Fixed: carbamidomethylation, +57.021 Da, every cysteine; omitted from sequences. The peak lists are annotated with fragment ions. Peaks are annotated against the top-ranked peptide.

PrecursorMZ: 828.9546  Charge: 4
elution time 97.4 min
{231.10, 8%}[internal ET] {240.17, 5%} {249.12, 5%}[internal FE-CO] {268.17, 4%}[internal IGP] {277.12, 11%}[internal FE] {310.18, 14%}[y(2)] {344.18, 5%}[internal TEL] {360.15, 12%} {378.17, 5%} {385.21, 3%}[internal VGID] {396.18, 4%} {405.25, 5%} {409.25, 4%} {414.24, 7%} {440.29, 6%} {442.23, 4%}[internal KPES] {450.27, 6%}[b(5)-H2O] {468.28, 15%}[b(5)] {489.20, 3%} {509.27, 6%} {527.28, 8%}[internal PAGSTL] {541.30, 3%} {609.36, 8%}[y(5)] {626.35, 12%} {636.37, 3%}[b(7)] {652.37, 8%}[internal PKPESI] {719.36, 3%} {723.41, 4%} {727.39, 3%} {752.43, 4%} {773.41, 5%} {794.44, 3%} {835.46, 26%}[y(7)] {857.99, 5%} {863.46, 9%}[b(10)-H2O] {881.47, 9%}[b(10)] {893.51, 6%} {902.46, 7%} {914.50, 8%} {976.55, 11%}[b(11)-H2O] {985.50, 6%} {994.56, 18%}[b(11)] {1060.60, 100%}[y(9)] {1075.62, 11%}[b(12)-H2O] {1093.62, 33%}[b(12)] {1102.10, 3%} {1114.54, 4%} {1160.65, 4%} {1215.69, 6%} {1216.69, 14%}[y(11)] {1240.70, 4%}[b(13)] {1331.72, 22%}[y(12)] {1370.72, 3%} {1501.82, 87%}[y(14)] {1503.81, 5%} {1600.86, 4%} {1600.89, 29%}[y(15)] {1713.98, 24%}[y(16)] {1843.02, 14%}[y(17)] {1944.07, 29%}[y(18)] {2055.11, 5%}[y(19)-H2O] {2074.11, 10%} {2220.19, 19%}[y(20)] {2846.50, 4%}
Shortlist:
1. SIGPIPAGSTLVFETELVGIDGVPKPESIVYK | confident, 99%
PTMs: none | Elemental formula: C153H246N34O47 | Matched intensity: 77% | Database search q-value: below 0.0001 | Measured neutral mass: 3311.789 Da

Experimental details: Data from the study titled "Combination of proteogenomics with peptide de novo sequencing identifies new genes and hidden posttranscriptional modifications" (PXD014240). Sample organism: Sordaria macrospora. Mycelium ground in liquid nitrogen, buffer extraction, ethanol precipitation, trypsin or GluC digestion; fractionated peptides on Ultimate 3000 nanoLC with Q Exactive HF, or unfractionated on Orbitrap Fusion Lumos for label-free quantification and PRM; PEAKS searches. Recorded for this sample: strain: R19027 (wild type); genotype: wild type; genome: PRJNA391581; material: mycelium; time: 7 days; medium: BMM liquid medium; method: trypsin digestion, pH 8. The digesting enzyme was trypsin.